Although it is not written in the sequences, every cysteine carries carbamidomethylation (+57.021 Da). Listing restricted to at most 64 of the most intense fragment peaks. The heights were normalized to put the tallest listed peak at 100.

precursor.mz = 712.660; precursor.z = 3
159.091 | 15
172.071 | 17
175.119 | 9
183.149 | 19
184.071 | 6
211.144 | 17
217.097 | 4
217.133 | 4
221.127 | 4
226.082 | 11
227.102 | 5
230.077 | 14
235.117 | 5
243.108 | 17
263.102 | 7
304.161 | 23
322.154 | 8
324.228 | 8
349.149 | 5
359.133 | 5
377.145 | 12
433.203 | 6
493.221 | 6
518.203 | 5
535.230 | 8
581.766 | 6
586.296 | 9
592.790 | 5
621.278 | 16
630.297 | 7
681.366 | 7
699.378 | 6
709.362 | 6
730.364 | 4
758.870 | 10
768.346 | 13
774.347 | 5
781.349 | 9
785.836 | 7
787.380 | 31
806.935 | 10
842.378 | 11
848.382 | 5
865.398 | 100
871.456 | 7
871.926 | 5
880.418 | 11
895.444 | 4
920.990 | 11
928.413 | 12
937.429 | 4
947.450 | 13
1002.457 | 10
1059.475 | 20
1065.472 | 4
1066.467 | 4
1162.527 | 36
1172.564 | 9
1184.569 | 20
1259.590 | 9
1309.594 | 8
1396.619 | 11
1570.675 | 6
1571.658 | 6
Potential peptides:
- FN[Deamidated]NWGGSLSLGHPFGATGCR (prob. 0.95)
Molecular formula: C94H134N28O28S; Bonds covered: 14 of 19; Organism: Homo sapiens
Labelled peaks: y8 at 865.40, y16++ at 787.38, y10 at 1059.48, y6 at 621.28, immonium W at 159.09, internal-N[Deamidated]N at 230.08, y7 at 768.35, b3 at 377.15, y17++ at 880.42, y9 at 1002.46, y15++ at 758.87, y12 at 1259.59, y1 at 175.12, y11 at 1172.56, y12++ at 630.30, b2 at 263.10, y8++ at 433.20, y4 at 493.22, internal-HP at 235.12, b3-H2O at 359.13, a3 at 349.15, y14++ at 730.36

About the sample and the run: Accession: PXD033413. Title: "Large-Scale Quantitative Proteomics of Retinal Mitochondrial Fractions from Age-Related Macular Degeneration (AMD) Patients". The origin of the sample is Homo sapiens. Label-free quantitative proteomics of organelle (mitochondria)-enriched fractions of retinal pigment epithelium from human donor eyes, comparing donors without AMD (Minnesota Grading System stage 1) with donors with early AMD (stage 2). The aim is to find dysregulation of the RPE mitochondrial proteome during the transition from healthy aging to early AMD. Experimental condition: material: retinal pigment epithelium, organelle-enriched fraction; clinical group: early AMD (Minnesota Grading System stage 2). Digestion of the proteins employed trypsin. Acquisition was done on Orbitrap Fusion Lumos.